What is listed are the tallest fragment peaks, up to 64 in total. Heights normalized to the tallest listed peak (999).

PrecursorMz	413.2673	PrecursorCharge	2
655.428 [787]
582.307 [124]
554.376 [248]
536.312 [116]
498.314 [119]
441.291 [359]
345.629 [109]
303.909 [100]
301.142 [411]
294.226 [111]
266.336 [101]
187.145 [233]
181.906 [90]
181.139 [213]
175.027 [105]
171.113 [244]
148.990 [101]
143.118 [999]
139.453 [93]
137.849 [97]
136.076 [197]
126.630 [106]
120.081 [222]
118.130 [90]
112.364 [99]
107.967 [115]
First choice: AVTIFIR(+6.02) - probable
Modifications: a heavy SILAC label on R7
Elemental formula: C33[13C]6H66N10O9
Calculated mass: 824.5216 Da
Precursor mass error: -1.8 ppm
Explained intensity: 57%
Cleavages seen: 5 of 6
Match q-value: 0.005
Neutral mass: 824.520 Da
Residues the ladder does not order: A1-V2
Ions assigned:
655.428 [787] y5
582.307 [124] ?
554.376 [248] y4
536.312 [116] ?
498.314 [119] ?
441.291 [359] y3
345.629 [109] ?
303.909 [100] ?
301.142 [411] ?
294.226 [111] y2
266.336 [101] ?
187.145 [233] ?
181.906 [90] ?
181.139 [213] y1
175.027 [105] ?
171.113 [244] b2
148.990 [101] ?
143.118 [999] a2
139.453 [93] ?
137.849 [97] ?
136.076 [197] ?
126.630 [106] ?
120.081 [222] immonium F
118.130 [90] ?
112.364 [99] ?
107.967 [115] ?

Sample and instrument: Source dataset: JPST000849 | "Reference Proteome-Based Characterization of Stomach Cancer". Sample organism: Homo sapiens. Recorded for this sample: strain: MKN-45; material: cells; health: stomach cancer; fraction: fraction 7. Digestion: trypsin. The instrument was Q Exactive, and the fragmentation method was HCD.